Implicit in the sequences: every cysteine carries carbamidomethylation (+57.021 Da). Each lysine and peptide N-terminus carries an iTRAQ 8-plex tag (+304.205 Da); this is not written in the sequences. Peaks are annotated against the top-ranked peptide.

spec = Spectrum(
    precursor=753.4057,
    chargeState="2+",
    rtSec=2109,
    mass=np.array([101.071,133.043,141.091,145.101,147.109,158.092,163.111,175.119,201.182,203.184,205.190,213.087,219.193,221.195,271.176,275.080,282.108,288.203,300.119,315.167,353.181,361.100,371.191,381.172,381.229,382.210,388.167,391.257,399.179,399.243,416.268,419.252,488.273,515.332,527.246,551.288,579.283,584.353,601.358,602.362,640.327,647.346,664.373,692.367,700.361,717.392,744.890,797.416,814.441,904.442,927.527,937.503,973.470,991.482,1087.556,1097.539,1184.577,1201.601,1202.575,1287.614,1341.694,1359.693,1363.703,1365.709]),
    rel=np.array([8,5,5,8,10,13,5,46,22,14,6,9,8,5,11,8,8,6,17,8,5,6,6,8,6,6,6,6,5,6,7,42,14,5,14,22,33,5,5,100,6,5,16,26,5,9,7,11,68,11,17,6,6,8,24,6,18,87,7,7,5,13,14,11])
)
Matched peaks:
- 175.119: y1
- 288.203: y2
- 416.268: y3
- 515.332: y4
- 602.362: y5
- 717.392: y6
- 814.441: y7
- 927.527: y8
- 1087.556: y9
- 419.252: b1
- 579.283: b2
- 692.367: b3
- 904.442: b5
- 991.482: b6
- 158.092: y1-NH3
- 271.176: y2-NH3
- 584.353: y5-H2O
- 700.361: y6-NH3
- 797.416: y7-NH3
- 973.470: b6-H2O
- 1201.601: b8-NH3
- 391.257: a1
- 551.288: a2
- 664.373: a3
- 744.890: precursor-NH3(2+)
- 213.087: internal PD
- 282.108: internal PDS-H2O
- 300.119: internal PDS
- 315.167: internal SVQ
- 527.246: internal PDSVQ
- 640.327: internal PDSVQI
- 101.071: imm. Q
- 133.043: imm. C(cam)
Proposed sequence: NCLPDSVQIR (confident)
Modified residues: only the fixed ones | Elemental formula: C56[13C]7H108N19[15N]O20S | Theoretical neutral mass: 1504.7975 Da | Error: -0.4 ppm | Share of listed intensity explained: 72% | Bonds covered: 9 of 9 | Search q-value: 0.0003 | Species: Capra hircus | Neutral mass: 1504.797 Da

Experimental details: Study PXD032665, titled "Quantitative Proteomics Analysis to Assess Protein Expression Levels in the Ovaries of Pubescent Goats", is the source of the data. Organism: Capra hircus. Sample details: strain: Anhui white goat; material: ovary; itraq mix: prepubertal and pubertal ovaries. Proteolysis was carried out with trypsin. For these measurements the instrument was Q Exactive HF.